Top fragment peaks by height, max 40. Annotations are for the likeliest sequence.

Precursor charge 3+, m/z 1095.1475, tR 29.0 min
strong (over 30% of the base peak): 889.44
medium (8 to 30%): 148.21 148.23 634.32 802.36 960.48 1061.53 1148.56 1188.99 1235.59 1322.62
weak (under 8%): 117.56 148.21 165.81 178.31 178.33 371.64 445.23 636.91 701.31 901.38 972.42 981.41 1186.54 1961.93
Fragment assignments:
mz,ion
445.23,y9^2
634.32,y6
701.31,b6
802.36,b7
889.44,y9
901.38,b18-H2O^2
960.48,y10
972.42,b20-H2O^2
981.41,b20^2
1061.53,y11
1148.56,y12
1186.54,b11
1188.99,b25-H2O^2
1235.59,y13
1322.62,y14
Assignment: KEDEQATPASESSADDASAASSSTAPSAPSTSSR - 0.90
Mods: none | Formula: C128H207N39O62 | Mass error: -1.1 ppm | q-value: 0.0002 | Measured neutral mass: 3282.421 Da | Order not fixed by the main ion series: K1-A6, P8-E11, S12-A20, P26-A28, P29-R34

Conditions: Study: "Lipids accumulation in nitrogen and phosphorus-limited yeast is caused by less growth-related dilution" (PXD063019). Species listed for the study: Yarrowia lipolytica and Rhodotorula toruloides. Protease for the digest: trypsin. Note that fragmentation was by HCD.